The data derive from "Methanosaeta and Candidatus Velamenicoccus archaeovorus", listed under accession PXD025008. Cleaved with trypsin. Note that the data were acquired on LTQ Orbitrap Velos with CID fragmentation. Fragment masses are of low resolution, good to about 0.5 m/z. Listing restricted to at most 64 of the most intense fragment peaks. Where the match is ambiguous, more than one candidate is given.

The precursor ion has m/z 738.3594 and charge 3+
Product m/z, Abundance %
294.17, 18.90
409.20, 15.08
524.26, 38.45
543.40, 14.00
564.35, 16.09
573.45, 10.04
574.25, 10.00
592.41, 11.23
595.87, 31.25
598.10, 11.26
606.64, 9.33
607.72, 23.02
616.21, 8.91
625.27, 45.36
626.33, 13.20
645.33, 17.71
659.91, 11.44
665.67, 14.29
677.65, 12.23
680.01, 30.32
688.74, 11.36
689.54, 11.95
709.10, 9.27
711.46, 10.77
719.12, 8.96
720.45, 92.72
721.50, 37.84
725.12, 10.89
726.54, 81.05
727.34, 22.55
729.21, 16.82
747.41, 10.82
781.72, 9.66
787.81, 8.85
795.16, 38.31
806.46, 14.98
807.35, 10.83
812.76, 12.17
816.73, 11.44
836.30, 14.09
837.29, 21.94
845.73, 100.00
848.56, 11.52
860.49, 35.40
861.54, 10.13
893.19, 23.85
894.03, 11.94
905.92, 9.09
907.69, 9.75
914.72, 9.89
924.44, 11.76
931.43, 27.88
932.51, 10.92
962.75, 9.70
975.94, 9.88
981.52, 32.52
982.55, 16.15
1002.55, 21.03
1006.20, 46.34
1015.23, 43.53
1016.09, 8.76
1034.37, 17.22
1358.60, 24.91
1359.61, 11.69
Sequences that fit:
1. ALSGSEAMIAATEGSVITDDFK (prob. 0.99)
Molecular formula: C94H153N23O36S; Calculated monoisotopic mass: 2212.0569 Da; Share of listed intensity explained: 47%; Cleavages seen: 13 of 21; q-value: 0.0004; Neutral mass: 2212.056 Da; Order not fixed by the main ion series: A1-L2, S3-A7, T12-E13, V16-I17, F21-K22
Identified fragments: 294.17 = y2 | 409.20 = y3 | 524.26 = y4 | 625.27 = y5 | 924.44 = y8 | 981.52 = y9 | 606.64 = y11(2+) | 677.65 = y13(2+) | 1015.23 = y20(2+) | 616.21 = b7 | 747.41 = b8 | 860.49 = b9 | 931.43 = b10 | 1002.55 = b11 | 645.33 = b14(2+) | 688.74 = b15(2+) | 795.16 = b17(2+) | 845.73 = b18(2+) | 543.40 = b12-H2O(2+) | 1358.60 = b15-H2O | 680.01 = b15-H2O(2+) | 626.33 = y5 M+1 | 861.54 = b9 M+1 | 932.51 = b10 M+1 | 982.55 = y9 M+1 | 1359.61 = b15-H2O M+1